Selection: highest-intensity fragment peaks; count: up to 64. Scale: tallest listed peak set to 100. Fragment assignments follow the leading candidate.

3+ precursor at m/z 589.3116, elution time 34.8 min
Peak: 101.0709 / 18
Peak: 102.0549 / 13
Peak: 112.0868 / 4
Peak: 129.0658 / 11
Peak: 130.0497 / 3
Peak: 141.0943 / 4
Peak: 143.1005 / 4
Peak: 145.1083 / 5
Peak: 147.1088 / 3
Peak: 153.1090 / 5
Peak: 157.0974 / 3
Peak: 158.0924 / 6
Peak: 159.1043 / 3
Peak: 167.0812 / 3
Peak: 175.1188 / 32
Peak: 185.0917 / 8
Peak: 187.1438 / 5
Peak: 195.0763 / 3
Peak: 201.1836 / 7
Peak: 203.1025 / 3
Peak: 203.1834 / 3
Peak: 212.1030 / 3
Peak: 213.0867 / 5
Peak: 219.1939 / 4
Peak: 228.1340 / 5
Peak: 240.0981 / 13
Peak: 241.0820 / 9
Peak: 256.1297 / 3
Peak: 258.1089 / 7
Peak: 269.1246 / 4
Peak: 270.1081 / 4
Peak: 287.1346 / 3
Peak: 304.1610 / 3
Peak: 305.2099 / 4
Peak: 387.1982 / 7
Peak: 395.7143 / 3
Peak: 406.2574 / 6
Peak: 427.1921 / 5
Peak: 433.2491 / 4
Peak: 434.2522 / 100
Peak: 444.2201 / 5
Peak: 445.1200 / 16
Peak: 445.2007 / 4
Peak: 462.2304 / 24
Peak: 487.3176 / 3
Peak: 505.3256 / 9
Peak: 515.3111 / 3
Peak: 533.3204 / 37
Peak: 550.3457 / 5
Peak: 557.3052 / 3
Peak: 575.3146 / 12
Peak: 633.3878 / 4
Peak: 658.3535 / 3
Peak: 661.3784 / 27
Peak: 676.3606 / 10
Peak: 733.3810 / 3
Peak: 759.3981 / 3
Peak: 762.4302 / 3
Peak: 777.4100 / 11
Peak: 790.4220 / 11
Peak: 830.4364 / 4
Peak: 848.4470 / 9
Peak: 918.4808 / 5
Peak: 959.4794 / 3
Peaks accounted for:
- 175.1188: y1+
- 304.1610: y2+
- 462.2304: y4+
- 575.3146: y5+
- 676.3606: y6+
- 777.4100: y7+
- 848.4470: y8+
- 434.2522: b1+
- 533.3204: b2+
- 661.3784: b3+
- 790.4220: b4+
- 918.4808: b5+
- 158.0924: y1-NH3+
- 287.1346: y2-NH3+
- 387.1982: y3-H2O+
- 444.2201: y4-H2O+
- 445.2007: y4-NH3+
- 557.3052: y5-H2O+
- 658.3535: y6-H2O+
- 759.3981: y7-H2O+
- 830.4364: y8-H2O+
- 959.4794: y9-NH3+
- 515.3111: b2-H2O+
- 406.2574: a1+
- 505.3256: a2+
- 633.3878: a3+
- 762.4302: a4+
- 185.0917: TT-H2O internal
- 203.1025: TT internal
- 228.1340: VQ internal
- 240.0981: QE-H2O internal
- 258.1089: QE internal
- 101.0709: immonium Q
- 102.0549: immonium E
- 112.0868: immonium R-NH3
- 305.2099: whole tag
Top hit: [+304.2054]-EVQEQATTLGTER (0.99)
Modifications: an iTRAQ 8-plex tag on the N-terminus; Elemental formula: C66[13C]7H124N21[15N]O28; Monoisotopic mass: 1764.9161 Da; Precursor error: -1.7 ppm; Intensity explained: 76%; Residues whose order the peaks leave open: G10-T11

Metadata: Sample source (organism): Rattus rattus. Sample conditions: material: INS-1E insulinoma cells; strain: INS-1E. The sample was digested using trypsin. Mass spectrometer: LTQ Orbitrap Velos. Fragmentation method: HCD.